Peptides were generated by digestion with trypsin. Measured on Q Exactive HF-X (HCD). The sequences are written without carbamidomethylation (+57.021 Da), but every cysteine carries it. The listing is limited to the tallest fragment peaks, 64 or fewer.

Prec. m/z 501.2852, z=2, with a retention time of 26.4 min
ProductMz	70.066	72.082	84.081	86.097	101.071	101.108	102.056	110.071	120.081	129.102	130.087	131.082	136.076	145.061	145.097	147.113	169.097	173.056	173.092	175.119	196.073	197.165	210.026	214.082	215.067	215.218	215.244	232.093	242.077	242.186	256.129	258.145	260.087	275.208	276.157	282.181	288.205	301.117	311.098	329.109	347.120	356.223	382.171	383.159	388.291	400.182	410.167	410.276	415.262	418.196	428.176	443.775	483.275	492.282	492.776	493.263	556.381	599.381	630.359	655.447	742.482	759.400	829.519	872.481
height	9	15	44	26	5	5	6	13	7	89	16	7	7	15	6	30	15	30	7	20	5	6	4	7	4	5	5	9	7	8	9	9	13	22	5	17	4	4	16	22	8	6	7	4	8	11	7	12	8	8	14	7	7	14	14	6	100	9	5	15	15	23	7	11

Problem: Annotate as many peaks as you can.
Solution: y1 (147.11), y2 (275.21), y3 (388.29), y5 (556.38), y6 (655.45), y7 (742.48), y8 (829.52), y8²⁺ (415.26), y9²⁺ (443.78), b2 (173.06), b3 (260.09), b4 (347.12), y1-H2O (129.10), y1-NH3 (130.09), b3-H2O (242.08), b4-H2O (329.11), b5-H2O (428.18), a2 (145.06), a3 (232.09), parent-H2O²⁺ (492.28), parent-NH3²⁺ (492.78), int. PA (169.10), int. IK (242.19), int. PAI (282.18), int. PAIK (410.28), immonium P (70.07), immonium V (72.08), immonium K-NH3 (84.08), immonium L/I (86.10), immonium K (101.11)

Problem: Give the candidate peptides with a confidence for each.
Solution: N[Deamidated]GSSVPAIKK, 99%

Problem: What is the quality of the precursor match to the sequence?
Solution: The calculated m/z equals 501.2849; accordingly, the error equals +0.5 ppm.